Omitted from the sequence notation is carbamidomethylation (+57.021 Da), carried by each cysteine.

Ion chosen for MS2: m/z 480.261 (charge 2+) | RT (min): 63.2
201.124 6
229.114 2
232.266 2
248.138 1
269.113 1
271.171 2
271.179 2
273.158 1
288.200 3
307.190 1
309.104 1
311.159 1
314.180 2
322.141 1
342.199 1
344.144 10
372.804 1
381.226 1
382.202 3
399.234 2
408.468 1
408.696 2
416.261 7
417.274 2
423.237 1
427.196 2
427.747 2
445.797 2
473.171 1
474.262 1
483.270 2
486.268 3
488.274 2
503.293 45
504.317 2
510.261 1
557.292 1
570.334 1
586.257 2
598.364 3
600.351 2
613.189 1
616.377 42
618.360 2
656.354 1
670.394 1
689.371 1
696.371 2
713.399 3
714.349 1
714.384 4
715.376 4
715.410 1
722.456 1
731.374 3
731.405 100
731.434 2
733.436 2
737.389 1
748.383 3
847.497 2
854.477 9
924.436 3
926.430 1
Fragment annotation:
288.200 y2
416.261 y3
503.293 y4
616.377 y5
731.405 y6
229.114 b2
344.144 b3
271.179 y2-17
399.234 y3-17
486.268 y4-17
598.364 y5-18
713.399 y6-18
714.384 y6-17
201.124 a2
342.199 LDL internal
Assignment: DLDLSQIR
Probability: 99%
Formula: C40H70N12O15 | Matched intensity: 72% | Backbone bonds with an ion: 5 of 7 | From protein: Dihydrolipoyllysine-residue acetyltransferase component of pyruvate dehydrogenase complex, mitochondrial (lat1, O59816) | Taxon: Schizosaccharomyces pombe

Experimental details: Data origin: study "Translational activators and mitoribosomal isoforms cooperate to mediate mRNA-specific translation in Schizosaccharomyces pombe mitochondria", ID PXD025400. Material from Schizosaccharomyces pombe 927 was analysed. Experimental condition: material: mitochondria; extract: anti-cMyc immunoprecipitate. Digestion enzyme: trypsin. Data acquired on timsTOF Pro.